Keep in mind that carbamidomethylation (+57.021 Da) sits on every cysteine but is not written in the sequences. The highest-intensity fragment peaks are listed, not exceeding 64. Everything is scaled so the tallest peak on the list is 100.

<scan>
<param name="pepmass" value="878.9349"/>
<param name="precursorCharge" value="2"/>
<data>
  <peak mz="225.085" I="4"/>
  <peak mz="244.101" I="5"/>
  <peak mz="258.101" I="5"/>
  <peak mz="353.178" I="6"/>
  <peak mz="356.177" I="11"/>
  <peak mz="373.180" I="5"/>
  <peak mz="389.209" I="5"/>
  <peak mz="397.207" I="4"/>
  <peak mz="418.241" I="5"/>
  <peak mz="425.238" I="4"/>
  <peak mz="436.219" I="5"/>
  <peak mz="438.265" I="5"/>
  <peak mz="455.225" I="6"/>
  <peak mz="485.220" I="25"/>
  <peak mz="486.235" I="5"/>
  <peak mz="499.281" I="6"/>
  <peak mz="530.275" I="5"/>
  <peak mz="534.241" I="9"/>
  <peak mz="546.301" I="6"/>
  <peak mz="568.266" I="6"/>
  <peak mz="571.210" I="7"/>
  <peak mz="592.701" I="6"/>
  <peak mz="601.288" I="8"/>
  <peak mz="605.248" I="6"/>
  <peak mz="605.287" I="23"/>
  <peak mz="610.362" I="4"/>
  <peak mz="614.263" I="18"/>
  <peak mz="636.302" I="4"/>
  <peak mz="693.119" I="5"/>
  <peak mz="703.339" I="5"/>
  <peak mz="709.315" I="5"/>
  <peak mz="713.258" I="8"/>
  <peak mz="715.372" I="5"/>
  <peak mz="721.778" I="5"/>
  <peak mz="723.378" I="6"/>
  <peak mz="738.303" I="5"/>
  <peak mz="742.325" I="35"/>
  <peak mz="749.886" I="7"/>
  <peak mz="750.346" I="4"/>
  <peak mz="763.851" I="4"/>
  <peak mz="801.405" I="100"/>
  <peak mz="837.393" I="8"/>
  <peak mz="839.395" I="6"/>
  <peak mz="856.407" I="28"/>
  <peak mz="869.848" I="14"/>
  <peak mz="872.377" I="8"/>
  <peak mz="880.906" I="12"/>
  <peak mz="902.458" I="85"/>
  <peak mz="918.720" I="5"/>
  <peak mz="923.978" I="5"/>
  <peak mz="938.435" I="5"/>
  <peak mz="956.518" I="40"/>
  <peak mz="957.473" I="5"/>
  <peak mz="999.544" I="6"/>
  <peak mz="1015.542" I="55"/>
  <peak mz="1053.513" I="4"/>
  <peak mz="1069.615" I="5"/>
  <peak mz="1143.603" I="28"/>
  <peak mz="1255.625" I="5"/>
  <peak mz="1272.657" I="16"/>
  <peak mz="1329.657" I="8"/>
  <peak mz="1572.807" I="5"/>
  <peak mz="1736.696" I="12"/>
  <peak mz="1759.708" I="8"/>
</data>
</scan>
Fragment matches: 534.241 is y4; 605.287 is y5 +A; 801.405 is y7 +PV; 902.458 is y8 +T; 1015.542 is y9 +L; 1143.603 is y10 +Q; 1272.657 is y11 +E; 356.177 is b3 +[+26.0157]-SEL; 485.220 is b4 +E; 614.263 is b5 +E; 742.325 is b6 +Q; 1053.513 is b9 +LTP; 1255.625 is y11-NH3; 225.085 is b2-H2O; 837.393 is b7-H2O; 938.435 is b8-H2O; 397.207 is int. PVAE
Top hit: [+26.0157]-SELEEQLTPVAEETR
Conf.: 90%
Competing matches: -
Mods: an acetaldehyde adduct on the N-terminus | Calculated mass: 1755.8527 Da | Mass error: +1.5 ppm | Backbone bonds with an ion: 9 of 14 | Protein: Apolipoprotein E (APOE, P02649) | Neutral mass: 1755.855 Da

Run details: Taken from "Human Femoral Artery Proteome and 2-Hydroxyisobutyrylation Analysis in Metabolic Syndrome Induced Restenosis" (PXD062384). The sample comes from Homo sapiens. The peptides result from digestion with trypsin. Acquired on timsTOF Pro. Where isotope peaks gave a fragment's charge, it was converted to its singly charged m/z.